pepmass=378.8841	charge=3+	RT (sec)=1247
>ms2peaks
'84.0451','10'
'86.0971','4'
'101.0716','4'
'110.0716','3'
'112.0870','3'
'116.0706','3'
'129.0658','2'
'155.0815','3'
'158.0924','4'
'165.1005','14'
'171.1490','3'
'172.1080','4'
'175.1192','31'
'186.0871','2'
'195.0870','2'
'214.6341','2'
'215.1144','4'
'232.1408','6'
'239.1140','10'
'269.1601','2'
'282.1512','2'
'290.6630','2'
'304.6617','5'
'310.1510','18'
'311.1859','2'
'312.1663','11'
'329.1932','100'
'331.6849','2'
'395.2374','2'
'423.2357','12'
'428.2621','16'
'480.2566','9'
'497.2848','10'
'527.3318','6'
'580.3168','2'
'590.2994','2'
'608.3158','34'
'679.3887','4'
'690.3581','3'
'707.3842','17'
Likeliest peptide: THAIGQVVPGR
Est. probability: 99%
Modifications: none
Monoisotopic mass: 1133.6305 Da
Explained intensity: 91%
Backbone bonds with an ion: 9 of 10
Protein match: Small ribosomal subunit protein bS1 (rpsA, Q0RPU6)
Protein's organism: Frankia alni
Precursor neutral mass: 1133.630 Da
Ions assigned: 329.1932 = y3+, 608.3158 = b6+, 175.1192 = y1+, 310.1510 = b3+, 707.3842 = b7+, 428.2621 = y4+, 165.1005 = y3++, 423.2357 = b4+, 312.1663 = y3-NH3+, 84.0451 = imm. Q-NH3, 239.1140 = b2+, 480.2566 = b5+, 527.3318 = y5+, 232.1408 = y2+, 304.6617 = b6++, 158.0924 = y1-NH3+, 101.0716 = imm. Q, 679.3887 = a7+, 215.1144 = y2-NH3+, 86.0971 = imm. L/I, 690.3581 = b7-NH3+, 110.0716 = imm. H, 155.0815 = internal-PG, 112.0870 = imm. R-NH3, 580.3168 = a6+, 590.2994 = b6-H2O+, 395.2374 = a4+, 186.0871 = internal-GQ, 214.6341 = y4++

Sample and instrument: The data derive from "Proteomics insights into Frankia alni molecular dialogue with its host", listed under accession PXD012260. Species: Frankia alni ACN14a. Protease: trypsin. The mass spectrometer was Q Exactive.